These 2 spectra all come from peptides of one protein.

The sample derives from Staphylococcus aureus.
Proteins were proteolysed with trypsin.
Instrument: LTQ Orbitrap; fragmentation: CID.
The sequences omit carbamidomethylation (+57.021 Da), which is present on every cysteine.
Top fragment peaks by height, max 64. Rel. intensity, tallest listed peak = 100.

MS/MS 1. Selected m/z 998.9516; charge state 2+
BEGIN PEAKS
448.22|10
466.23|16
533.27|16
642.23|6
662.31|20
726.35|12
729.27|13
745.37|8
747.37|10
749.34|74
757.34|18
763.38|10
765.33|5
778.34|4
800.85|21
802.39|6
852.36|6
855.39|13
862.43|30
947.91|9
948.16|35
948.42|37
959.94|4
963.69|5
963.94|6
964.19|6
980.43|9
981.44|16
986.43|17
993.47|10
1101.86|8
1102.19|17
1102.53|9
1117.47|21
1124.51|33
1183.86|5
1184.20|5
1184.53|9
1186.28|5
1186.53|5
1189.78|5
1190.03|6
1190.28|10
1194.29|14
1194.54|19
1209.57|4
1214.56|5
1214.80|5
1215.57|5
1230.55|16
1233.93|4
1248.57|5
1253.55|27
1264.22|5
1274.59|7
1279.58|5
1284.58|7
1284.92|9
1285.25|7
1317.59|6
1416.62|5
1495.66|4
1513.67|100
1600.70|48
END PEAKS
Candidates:
- EPGISPYEMMLSETQER | 99%
Interpreted peaks: 533.27 is y4; 662.31 is y5; 749.34 is y6; 862.43 is y7; 993.47 is y8; 1124.51 is y9; 1253.55 is y10; 1416.62 is y11; 1513.67 is y12; 757.34 is y12^2; 1600.70 is y13; 800.85 is y13^2; 1248.57 is b11; 1495.66 is y12-H2O; 466.23 is b5-H2O; 726.35 is b7-H2O; 855.39 is b8-H2O; 986.43 is b9-H2O; 1117.47 is b10-H2O; 1230.55 is b11-H2O; 1317.59 is b12-H2O; 765.33 is PYEMML internal

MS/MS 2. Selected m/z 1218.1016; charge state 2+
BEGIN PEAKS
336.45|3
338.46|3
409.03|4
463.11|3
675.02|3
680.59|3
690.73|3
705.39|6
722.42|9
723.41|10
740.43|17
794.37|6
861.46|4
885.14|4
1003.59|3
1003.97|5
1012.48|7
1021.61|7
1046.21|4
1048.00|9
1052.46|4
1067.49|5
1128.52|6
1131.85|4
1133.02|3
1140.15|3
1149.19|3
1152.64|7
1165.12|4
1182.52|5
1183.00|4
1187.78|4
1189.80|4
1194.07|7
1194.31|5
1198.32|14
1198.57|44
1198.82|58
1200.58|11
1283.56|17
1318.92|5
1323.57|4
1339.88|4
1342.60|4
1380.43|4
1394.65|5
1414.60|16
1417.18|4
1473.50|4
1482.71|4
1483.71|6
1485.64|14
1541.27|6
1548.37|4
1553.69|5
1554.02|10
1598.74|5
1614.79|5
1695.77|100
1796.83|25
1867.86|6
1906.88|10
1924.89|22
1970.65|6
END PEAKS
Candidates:
- NLIAVGATPLAMTDCLNYGSPEK | 99%
Interpreted peaks: 794.37 is y7; 1067.49 is y9; 1182.52 is y10; 1283.56 is y11; 1414.60 is y12; 1485.64 is y13; 1695.77 is y15; 1796.83 is y16; 1867.86 is y17; 1924.89 is y18; 1012.48 is y19^2; 1048.00 is y20^2; 740.43 is b8; 1021.61 is b11; 1152.64 is b12; 1906.88 is y18-H2O; 1003.97 is y19-NH3^2; 722.42 is b8-H2O; 723.41 is b8-NH3; 1003.59 is b11-H2O

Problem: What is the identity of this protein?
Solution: Phosphoribosylformylglycinamidine synthase subunit PurL (purL, P65900).

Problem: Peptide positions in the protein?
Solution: EPGISPYEMMLSETQER (305-321), NLIAVGATPLAMTDCLNYGSPEK (482-504).

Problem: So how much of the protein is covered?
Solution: 40 of 729 amino acid residues (5%).